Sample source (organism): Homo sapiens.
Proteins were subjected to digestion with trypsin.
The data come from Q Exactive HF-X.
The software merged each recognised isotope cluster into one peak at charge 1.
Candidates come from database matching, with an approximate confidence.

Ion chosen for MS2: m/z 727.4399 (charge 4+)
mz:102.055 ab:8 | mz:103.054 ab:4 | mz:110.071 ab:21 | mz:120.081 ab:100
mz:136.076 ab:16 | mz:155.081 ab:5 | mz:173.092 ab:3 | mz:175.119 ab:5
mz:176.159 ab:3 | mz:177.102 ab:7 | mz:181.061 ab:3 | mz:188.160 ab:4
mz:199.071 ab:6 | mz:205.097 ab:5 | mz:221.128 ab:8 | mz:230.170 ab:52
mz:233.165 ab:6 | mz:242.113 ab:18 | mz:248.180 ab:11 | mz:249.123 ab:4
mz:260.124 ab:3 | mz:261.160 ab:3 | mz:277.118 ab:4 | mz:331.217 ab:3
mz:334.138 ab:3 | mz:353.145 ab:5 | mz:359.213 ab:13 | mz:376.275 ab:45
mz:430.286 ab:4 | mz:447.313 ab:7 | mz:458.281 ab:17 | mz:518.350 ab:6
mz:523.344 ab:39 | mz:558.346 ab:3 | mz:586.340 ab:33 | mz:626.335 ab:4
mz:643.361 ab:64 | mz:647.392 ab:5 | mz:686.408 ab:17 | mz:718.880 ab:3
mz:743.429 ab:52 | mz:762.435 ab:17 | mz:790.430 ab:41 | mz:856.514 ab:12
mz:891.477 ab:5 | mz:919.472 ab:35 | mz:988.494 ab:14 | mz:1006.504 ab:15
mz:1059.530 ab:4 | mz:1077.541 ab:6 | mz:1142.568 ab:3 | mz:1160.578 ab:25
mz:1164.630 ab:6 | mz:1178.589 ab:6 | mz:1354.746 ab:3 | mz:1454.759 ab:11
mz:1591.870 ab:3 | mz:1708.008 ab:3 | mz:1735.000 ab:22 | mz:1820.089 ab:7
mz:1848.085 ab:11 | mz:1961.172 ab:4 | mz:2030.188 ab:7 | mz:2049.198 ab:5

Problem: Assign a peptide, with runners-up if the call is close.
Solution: {"[TMT6plex]-EK[TMT6plex]EFGDK[TMT6plex]VNLLSVLEAAK[TMT6plex]": "99%"}

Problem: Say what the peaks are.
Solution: 102.055: imm(E), 120.081: imm(F), 230.170: cleaved tag, 331.217: a1, 334.138: internal-EFG, 359.213: b1, 376.275: y1, 430.286: y2-NH3, 447.313: y2, 518.350: y3, 647.392: y4, 686.408: internal-DK[TMT6plex]VN, 1164.630: b6, 1735.000: b9, 1820.089: a10, 1848.085: b10, 1961.172: b11, 2030.188: b12-H2O

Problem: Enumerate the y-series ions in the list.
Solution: y1, y2, y3 and y4.

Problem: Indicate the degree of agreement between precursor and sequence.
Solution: Since the calculated m/z is 727.4398, the error works out to +0.2 ppm.